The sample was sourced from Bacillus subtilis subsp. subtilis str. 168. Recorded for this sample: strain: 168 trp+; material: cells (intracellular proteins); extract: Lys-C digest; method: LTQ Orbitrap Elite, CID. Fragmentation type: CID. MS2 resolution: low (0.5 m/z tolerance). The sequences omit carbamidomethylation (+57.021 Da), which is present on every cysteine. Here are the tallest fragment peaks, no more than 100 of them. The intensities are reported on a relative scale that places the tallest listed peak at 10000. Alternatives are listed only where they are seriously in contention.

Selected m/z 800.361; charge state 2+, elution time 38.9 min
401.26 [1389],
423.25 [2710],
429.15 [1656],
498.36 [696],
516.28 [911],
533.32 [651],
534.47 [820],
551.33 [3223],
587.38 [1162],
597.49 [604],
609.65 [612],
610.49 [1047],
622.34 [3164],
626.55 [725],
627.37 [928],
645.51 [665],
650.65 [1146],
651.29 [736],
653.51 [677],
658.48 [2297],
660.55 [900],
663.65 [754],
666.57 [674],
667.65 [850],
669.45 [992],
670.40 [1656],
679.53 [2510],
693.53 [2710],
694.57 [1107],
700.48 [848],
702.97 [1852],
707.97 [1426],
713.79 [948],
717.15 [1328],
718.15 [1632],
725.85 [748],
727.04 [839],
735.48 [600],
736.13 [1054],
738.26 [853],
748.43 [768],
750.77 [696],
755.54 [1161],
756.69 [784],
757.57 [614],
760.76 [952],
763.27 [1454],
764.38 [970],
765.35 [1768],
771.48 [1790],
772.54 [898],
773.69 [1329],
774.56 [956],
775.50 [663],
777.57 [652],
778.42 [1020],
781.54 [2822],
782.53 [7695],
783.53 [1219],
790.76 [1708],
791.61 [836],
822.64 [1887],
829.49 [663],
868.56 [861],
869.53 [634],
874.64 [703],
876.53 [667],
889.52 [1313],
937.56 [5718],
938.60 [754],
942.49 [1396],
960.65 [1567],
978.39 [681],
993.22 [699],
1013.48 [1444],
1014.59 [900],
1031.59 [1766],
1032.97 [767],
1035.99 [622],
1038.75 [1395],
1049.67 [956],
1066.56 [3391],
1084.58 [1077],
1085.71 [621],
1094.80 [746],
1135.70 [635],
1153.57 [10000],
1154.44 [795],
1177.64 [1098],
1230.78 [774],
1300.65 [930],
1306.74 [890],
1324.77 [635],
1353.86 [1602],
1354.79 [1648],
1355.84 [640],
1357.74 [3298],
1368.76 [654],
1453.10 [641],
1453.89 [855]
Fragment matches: y3 at 423.25; b4-H2O at 429.15; b5-H2O at 516.28; y4-H2O at 533.32; b5 at 534.47; y4 at 551.33; y5 at 622.34; b6-H2O at 645.51; y12++ at 679.53; y6 at 693.53; y6 M+1 at 694.57; y13++ at 736.13; b7 at 778.42; y7 at 822.64; b8-H2O at 889.52; y8 at 937.56; y8 M+1 at 938.60; b9 at 978.39; b10-H2O at 1031.59; b10 at 1049.67; y9 at 1066.56; y10-H2O at 1135.70; y10 at 1153.57; y10 M+1 at 1154.44; b11 at 1177.64; y11 at 1300.65; b12-H2O at 1306.74; b12 at 1324.77; y12 at 1357.74
Best candidate: EIGFSEDEAAQFEK (99%)
Modifications: none; Calculated monoisotopic mass: 1598.7100 Da; Cleavages seen: 12 of 13; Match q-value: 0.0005; Protein: General stress protein 17M (yflT, P80241); Species: Bacillus subtilis; Measured neutral mass: 1598.707 Da; Termini: one end was not made by the enzyme